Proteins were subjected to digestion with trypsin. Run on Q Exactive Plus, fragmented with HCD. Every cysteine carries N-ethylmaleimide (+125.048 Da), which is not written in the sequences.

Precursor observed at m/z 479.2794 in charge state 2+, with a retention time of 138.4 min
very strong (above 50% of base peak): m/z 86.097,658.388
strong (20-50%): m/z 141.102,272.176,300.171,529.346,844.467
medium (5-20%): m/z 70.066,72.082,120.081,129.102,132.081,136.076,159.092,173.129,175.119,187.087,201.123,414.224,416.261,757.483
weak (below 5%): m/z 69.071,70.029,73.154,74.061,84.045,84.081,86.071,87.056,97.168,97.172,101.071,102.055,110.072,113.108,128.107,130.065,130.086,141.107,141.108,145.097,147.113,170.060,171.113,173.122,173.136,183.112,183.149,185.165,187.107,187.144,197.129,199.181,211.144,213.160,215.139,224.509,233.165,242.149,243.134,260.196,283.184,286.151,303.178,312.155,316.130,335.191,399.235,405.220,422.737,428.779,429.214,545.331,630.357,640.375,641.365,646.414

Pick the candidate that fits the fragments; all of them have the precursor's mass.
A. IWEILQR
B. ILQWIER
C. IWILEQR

IWEILQR, listed as A. Number of matched b and y ions: 9 for A, 3 for B and 6 for C.

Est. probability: 0.99
Peak annotations: immonium L/I 86.10, y5 658.39, y6 844.47, a2 272.18, y4 529.35, b2 300.17, immonium W 159.09, y1 175.12, y6-NH3++ 414.22, y3 416.26, b3 429.21, int(WE) 316.13, y5-H2O 640.38, y2 303.18, y6++ 422.74, immonium E-H2O 84.05, y2-NH3 286.15, immonium E 102.06, immonium Q 101.07, int(EI-CO) 215.14, y3-NH3 399.24, int(EI) 243.13, y5-NH3 641.37, int(LQ) 242.15